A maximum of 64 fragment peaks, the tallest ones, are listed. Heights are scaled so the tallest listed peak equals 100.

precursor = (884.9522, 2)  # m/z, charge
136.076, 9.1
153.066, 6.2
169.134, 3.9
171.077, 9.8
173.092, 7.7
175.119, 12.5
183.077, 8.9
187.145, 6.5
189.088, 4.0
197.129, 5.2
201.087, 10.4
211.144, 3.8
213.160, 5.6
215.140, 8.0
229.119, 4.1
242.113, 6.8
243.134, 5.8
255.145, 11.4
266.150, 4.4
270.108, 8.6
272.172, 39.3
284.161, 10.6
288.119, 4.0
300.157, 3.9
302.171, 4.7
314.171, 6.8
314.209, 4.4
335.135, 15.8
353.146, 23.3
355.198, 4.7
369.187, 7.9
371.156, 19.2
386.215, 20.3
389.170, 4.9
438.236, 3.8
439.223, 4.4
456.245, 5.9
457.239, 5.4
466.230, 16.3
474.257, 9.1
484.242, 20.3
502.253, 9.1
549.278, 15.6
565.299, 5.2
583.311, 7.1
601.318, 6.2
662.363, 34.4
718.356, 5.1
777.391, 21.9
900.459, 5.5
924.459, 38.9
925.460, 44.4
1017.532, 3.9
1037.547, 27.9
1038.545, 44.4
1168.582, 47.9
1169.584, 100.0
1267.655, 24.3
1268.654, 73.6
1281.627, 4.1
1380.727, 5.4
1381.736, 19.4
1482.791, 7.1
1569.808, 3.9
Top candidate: EASTLVMLFDIYNPR (prob. 50%); else EASTLVMIFDIYNPR (prob. 50%)
Mass alone cannot separate the I and L versions.
Explained peaks under the best match:
imm. Y 136.076
int ST-H2O 171.077
a2 173.092
y1 175.119
b2-H2O 183.077
int TL-CO 187.145
int ST 189.088
int TL-H2O 197.129
b2 201.087
int LV 213.160
int TL 215.140
int DI 229.119
y2-NH3 255.145
b3-H2O 270.108
y2 272.172
int STL-H2O 284.161
b3 288.119
int STL 302.171
int TLV 314.209
y3-NH3 369.187
b4-H2O 371.156
y3 386.215
b4 389.170
a5 474.257
b5-H2O 484.242
b5 502.253
y4 549.278
b6-H2O 583.311
b6 601.318
y5 662.363
y6 777.391
y7 924.459
y7 M+1 925.460
y8 1037.547
y9 1168.582
y10 1267.655
y11 1380.727

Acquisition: The sample originates from Microbacterium sp. Sample details: strain: HG3. The enzyme used for digestion was trypsin. Source instrument: Q Exactive HF.